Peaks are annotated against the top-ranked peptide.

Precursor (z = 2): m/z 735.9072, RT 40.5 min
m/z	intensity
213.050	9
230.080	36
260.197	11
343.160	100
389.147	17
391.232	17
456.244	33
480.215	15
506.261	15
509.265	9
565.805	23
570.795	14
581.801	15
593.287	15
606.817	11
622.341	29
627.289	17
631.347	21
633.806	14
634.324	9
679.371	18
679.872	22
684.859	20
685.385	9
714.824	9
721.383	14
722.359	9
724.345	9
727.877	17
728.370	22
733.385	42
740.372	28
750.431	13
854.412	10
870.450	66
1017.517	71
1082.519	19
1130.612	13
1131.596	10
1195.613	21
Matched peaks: -
Possible sequences: no reliable match
Precursor neutral mass: 1469.800 Da

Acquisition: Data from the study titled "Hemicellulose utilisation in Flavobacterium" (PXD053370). Organism of origin: Flavobacterium sp. F52. Sample conditions: strain: DSM2064 (UW101); material: whole cells; medium: minimal A medium with xyloglucan. The peptides come from proteins digested with trypsin. The peptides were measured on Orbitrap Fusion.